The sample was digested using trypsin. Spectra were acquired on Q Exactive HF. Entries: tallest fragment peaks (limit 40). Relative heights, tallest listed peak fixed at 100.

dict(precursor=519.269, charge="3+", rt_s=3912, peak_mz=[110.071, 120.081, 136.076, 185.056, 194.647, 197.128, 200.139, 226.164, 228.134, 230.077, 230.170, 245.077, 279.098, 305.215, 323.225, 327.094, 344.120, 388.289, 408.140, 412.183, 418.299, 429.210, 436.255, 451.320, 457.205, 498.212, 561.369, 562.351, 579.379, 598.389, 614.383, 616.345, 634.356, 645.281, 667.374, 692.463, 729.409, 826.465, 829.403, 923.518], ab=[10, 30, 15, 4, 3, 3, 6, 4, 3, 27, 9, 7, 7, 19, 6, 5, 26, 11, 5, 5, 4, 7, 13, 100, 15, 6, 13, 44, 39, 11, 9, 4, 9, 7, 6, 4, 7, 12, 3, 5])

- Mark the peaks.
  451.320 y1; 226.164 y1(2+); 579.379 y2; 692.463 y3; 230.077 b2; 344.120 b3; 457.205 b4; 561.369 y2-18; 562.351 y2-17; 327.094 b3-17; 429.210 a4; 200.139 int. NI-28; 228.134 int. NI; 245.077 int. DE; 279.098 int. YD; 408.140 int. YDE; 136.076 Y immonium; 305.215 cleaved tag

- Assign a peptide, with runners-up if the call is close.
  {"NDNIYDELQK[+304.2071]": "high"}

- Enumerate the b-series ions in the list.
  b2, b3 and b4.

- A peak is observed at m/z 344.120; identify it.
  m/z 344.120 corresponds to b3, i.e. the first 3 residues (NDN), charge 1+.

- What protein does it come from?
  Bis(5'-adenosyl)-triphosphatase (Fhit, Q9JIX3), residues 110 to 119.